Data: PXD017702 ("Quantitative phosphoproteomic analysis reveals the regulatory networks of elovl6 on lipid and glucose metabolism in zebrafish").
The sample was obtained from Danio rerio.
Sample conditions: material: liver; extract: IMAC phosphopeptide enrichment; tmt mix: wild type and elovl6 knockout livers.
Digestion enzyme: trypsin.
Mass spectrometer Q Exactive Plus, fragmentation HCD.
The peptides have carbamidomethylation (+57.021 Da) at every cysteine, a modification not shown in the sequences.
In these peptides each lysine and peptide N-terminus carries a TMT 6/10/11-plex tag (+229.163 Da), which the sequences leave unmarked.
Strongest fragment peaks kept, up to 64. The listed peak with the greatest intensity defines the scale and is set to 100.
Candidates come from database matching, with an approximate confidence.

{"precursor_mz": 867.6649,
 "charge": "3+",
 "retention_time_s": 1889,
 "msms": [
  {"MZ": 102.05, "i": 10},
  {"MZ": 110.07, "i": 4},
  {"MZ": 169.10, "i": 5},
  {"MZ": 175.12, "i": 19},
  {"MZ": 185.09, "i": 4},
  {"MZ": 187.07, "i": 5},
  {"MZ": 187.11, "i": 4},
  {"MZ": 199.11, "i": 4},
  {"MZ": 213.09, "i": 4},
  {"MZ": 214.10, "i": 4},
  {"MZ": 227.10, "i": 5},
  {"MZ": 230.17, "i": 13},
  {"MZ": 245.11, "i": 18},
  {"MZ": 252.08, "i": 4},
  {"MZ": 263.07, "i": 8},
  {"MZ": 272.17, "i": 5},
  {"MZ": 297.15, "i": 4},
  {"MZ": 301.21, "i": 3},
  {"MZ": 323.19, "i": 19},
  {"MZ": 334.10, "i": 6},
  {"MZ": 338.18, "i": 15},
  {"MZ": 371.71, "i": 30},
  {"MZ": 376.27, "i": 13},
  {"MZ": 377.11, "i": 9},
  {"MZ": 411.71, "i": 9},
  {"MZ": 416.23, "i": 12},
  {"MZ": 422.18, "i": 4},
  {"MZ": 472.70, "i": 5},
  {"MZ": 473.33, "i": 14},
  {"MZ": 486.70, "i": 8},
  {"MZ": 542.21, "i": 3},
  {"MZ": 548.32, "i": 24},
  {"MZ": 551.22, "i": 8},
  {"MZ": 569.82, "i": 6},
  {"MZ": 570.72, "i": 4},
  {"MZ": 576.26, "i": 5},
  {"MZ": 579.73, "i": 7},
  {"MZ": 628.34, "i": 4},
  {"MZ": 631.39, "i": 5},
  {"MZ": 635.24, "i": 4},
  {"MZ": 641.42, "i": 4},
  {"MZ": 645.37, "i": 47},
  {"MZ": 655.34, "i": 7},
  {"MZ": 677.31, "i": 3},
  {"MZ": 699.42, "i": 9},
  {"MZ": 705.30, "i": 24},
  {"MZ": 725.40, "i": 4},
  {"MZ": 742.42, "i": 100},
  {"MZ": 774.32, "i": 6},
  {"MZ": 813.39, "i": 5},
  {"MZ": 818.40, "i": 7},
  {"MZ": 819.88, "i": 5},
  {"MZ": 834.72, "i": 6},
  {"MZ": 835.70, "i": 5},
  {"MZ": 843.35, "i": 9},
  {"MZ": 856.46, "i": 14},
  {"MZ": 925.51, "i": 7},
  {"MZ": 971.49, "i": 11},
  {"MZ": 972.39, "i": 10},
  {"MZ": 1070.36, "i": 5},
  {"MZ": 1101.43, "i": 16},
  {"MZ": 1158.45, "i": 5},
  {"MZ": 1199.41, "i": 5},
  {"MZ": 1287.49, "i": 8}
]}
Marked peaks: 175.12 y1; 338.18 y2; 548.32 y4; 645.37 y5; 323.19 y5^2; 742.42 y6; 371.71 y6^2; 856.46 y7; 971.49 y8; 301.21 b1; 416.23 b2; 576.26 b3; 705.30 b4; 628.34 y5-NH3; 725.40 y6-NH3; 774.32 b5-H3PO4; 1070.36 b7-H3PO4; 1199.41 b8-H3PO4; 677.31 a4; 187.07 internal-EG; 263.07 internal-M[+15.9949]D; 334.10 internal-GEM[+15.9949]; 377.11 internal-M[+15.9949]DN; 102.05 immonium E; 230.17 tag ion
Best candidate: ADCES[+79.9663]S[+79.9663]EEGEM[+15.9949]DNPPPIYR - very high
Modifications: phosphorylation on S5, phosphorylation on S6 and oxidation on M11 | Molecular formula: C97[13C]4H156N25[15N]O46P2S2 | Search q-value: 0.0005 | Source protein: HNF1 homeobox a (hnf1a, Q8UVH4) | Protein positions: 58-76 | Taxon: Danio rerio | Neutral mass: 2599.973 Da | Order not fixed by the main ion series: S5-M11, P16-I17